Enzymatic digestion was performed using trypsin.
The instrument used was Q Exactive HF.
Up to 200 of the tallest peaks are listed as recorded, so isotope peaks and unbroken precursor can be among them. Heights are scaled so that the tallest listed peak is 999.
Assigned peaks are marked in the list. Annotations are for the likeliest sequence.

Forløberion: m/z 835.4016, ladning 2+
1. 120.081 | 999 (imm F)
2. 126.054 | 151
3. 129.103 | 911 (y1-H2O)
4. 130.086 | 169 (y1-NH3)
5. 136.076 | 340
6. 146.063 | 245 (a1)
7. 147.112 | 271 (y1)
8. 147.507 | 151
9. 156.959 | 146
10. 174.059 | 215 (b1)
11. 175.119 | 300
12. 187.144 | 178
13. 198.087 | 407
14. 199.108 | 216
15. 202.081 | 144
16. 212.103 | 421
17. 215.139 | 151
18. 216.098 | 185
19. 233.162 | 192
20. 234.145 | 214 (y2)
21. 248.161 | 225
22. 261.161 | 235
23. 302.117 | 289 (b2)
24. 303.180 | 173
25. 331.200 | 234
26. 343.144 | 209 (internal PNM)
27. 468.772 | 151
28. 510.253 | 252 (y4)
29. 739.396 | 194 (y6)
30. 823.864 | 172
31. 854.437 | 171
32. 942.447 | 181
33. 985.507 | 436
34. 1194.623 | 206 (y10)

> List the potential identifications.
(+42.01)-MQSSPNMLTKFESK
Confidence: 99%
Close rivals: n/a